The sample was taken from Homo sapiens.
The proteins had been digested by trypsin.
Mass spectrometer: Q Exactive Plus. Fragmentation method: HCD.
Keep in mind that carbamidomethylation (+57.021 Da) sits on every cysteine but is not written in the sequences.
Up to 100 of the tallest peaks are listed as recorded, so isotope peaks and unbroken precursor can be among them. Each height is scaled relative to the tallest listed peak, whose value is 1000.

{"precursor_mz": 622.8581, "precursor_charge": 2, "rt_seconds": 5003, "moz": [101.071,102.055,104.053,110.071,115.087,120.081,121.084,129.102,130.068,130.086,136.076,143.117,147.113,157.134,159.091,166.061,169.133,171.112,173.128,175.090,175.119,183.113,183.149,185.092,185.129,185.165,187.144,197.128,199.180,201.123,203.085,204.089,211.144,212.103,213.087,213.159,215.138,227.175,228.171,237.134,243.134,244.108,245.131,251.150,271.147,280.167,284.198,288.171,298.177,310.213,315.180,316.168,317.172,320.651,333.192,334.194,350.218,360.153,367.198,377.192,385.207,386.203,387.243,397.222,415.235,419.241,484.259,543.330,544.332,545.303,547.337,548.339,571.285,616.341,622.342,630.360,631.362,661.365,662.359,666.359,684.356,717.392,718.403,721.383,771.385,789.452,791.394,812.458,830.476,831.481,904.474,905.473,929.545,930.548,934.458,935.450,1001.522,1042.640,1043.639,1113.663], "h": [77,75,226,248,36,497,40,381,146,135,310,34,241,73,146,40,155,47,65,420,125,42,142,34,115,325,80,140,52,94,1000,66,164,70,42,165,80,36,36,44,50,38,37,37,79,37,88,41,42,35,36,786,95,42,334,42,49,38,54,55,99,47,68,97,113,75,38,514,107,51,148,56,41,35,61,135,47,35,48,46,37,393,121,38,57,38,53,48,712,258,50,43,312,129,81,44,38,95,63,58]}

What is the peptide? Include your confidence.
MALVLSSPLWK - 0.99

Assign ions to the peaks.
147.113  y1
333.192  y2
543.330  y4
630.360  y5
717.392  y6
830.476  y7
929.545  y8
1113.663  y10
203.085  b2
316.168  b3
415.235  b4
129.102  y1-H2O
130.086  y1-NH3
315.180  y2-H2O
812.458  y7-H2O
397.222  b4-H2O
175.090  a2
288.171  a3
387.243  a4
157.134  int AL-CO
173.128  int LS-CO
183.113  int LS-H2O
183.149  int PL-CO
185.092  int SP
185.129  int AL
185.165  int LV-CO
201.123  int LS
211.144  int PL
213.159  int LV
280.167  int SPL-H2O
284.198  int ALV
298.177  int SPL
385.207  int LSSP
484.259  int SPLW
104.053  Imm-M
159.091  Imm-W
204.089  b2 13C
317.172  b3 13C
334.194  y2 13C
544.332  y4 13C
631.362  y5 13C
831.481  y7 13C
930.548  y8 13C

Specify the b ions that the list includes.
b2, b3 and b4.